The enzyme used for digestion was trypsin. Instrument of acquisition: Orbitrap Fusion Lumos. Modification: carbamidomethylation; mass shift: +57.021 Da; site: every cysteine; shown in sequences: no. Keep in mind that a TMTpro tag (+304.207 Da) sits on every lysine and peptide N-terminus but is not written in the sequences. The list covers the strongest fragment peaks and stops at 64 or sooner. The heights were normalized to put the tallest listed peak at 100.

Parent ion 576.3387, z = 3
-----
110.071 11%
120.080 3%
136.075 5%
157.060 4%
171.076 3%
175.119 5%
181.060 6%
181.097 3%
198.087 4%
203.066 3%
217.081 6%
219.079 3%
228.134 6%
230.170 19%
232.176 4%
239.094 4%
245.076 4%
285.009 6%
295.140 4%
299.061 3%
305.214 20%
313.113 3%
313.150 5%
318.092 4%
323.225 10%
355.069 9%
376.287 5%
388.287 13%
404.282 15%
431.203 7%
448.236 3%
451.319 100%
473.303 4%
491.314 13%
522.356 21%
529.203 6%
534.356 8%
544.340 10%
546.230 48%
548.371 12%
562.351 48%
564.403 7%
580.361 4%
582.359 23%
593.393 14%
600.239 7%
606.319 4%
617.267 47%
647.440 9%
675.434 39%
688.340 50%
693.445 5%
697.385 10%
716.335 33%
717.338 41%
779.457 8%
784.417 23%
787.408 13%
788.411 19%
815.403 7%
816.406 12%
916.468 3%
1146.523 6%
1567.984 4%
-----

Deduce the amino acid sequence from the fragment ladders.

Neutral mass 1725.994 Da (precursor m/z 576.3387, 3+).

y ladder as read from the C-terminus, with water plus a proton (19.018) as the base:
y1 451.319: +432.301 = K(+304.21)
y2 522.356: +71.037 = A
y3 593.393: +71.037 = A
Gap from the last y ion to MH+: 1133.61 = a gap that this step does not resolve

Series: b; read from: N-terminus; start: a proton (1.007):
b1 404.282: +403.275 = V with the terminal +304.21
b2 491.314: +87.032 = S
b3 562.351: +71.037 = A
b4 675.434: +113.083 = L/I

From b 675.434, y 593.393 and the neutral mass: 459.18 = a gap that this step does not resolve

Combined: VSAL[459.18 Da]AAK. These steps give only the mass of each gap. I and L are not distinguished.

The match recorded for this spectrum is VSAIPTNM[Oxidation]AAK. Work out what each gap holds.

The gap of 459.18 is PTNM[Oxidation], calculated 459.179.
Its calculated mass is 1725.994 Da, and the precursor gives 1725.994.

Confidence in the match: 99%
Matched peaks:
295.14 int(PTN-H2O)
305.21 tag ion
313.15 int(PTN)
376.29 a1
404.28 b1
451.32 y1
473.30 b2-H2O
491.31 b2
522.36 y2
534.36 a3
544.34 b3-H2O
562.35 b3
593.39 y3
647.44 a4
675.43 b4